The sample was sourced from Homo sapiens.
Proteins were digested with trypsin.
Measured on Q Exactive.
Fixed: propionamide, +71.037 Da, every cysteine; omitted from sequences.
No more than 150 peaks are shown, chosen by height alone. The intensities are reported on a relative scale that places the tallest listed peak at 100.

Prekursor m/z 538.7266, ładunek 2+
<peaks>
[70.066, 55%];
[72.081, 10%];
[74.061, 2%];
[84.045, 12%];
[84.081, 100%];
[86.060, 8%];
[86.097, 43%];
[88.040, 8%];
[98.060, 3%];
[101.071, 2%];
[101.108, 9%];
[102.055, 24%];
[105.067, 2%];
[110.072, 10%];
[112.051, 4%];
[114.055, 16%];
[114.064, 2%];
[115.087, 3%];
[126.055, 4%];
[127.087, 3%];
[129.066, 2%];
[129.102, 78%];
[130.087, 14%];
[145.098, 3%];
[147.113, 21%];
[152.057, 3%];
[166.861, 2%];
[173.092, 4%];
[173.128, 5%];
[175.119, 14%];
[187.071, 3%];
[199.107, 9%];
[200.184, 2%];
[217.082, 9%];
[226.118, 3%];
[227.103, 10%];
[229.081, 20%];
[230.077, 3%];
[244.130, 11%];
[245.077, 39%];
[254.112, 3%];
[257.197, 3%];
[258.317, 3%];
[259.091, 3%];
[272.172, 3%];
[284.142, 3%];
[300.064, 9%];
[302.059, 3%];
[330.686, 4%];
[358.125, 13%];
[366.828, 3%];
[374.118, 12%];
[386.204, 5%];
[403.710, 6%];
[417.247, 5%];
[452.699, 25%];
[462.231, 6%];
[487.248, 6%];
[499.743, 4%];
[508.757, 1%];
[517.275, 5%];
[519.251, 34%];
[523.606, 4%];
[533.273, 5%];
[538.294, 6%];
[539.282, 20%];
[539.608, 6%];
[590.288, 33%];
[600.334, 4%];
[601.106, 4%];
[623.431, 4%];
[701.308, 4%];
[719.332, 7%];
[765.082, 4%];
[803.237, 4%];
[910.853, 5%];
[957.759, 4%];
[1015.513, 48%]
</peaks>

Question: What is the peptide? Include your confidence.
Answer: (ac)-ADEEAGGTER
P(correct): 0.99

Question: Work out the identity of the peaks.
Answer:
* 175.119 = y1+
* 462.231 = y4+
* 519.251 = y5+
* 590.288 = y6+
* 719.332 = y7+
* 114.055 = b1+
* 229.081 = b2+
* 358.125 = b3+
* 86.060 = a1+
* 74.061 = imm T
* 84.045 = imm E-H2O
* 88.040 = imm D
* 102.055 = imm E

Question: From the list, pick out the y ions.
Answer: y1, y4, y5, y6 and y7.

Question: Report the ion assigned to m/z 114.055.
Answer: The ion b1+ accounts for m/z 114.055: the first residue (A), charge 1+.

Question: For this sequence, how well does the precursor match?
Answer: Compared with the calculated m/z (538.7282), the error amounts to -2.9 ppm.